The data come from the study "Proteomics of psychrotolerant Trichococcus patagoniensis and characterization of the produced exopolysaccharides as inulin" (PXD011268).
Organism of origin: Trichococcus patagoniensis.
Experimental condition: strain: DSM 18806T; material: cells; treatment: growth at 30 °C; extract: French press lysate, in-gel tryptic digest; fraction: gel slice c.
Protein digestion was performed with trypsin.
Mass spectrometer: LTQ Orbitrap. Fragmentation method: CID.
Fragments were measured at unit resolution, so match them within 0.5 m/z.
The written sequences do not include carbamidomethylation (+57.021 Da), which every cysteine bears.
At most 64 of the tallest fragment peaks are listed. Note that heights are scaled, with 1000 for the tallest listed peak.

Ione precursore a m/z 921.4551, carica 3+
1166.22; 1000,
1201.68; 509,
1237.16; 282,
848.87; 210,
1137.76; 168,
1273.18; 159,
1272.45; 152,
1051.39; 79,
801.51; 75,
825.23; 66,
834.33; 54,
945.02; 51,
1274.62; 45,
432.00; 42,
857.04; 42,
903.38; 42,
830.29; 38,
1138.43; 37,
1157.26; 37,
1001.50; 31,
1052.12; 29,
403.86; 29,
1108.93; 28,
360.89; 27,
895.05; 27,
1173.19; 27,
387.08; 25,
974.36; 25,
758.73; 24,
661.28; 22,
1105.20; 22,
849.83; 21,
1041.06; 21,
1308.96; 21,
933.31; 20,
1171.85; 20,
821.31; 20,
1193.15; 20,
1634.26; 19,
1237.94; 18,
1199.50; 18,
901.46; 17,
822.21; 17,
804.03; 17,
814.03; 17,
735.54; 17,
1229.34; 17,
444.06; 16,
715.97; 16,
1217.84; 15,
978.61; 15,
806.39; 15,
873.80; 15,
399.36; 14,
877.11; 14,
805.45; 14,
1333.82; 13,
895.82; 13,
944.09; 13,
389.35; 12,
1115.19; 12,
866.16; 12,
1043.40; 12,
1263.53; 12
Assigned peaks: y14++ = 830.29; y15++ = 895.05; y18++ = 1051.39; y19++ = 1108.93; y20++ = 1137.76; y21++ = 1166.22; y22++ = 1201.68; y22+++ = 801.51; y23++ = 1237.16; y24++ = 1272.45; y24+++ = 848.87; b8+ = 661.28; b11+ = 974.36; b25++ = 1308.96; y21-H2O++ = 1157.26
Possible peptides:
1) AFAAAGGDTLVEDDANFFDKVKDAFK - 99%
Matched intensity: 68% | Source protein: Chaperone protein DnaJ (dnaJ, A0A2T5ILN7) | Protein's organism: Trichococcus patagoniensis | Observed mass: 2761.343 Da